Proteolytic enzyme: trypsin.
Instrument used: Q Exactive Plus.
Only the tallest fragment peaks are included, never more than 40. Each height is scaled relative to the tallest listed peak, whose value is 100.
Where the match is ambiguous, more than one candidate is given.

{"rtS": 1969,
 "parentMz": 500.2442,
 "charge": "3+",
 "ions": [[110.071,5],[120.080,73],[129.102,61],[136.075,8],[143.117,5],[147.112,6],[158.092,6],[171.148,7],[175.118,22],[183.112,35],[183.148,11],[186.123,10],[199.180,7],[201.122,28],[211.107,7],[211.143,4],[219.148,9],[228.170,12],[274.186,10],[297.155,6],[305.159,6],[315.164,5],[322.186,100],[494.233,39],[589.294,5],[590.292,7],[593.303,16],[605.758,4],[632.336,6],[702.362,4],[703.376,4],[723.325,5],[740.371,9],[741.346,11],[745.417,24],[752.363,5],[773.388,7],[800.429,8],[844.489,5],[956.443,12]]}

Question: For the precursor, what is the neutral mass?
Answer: (m/z − 1.00728) × 3 = 1497.711 Da.

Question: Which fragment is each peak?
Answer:
322.186: y2
120.080: F immonium
494.233: y4
201.122: a2
175.118: y1
593.303: y5
956.443: y8
741.346: b7-H2O
186.123: internal GK
740.371: y6
211.107: b2-H2O
305.159: y2-NH3
297.155: y5^2
158.092: y1-NH3
315.164: internal EGK

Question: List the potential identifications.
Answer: EVEGKSEFVGDFR - firm, 99%

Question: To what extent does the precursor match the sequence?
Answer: The theoretical m/z is 500.2439, which gives an error of +0.5 ppm.

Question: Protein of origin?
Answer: Protein fucoxanthin chlorophyll a/c protein (PTTT1_LOCUS50574, A0A8J9X892), residues 137 to 149.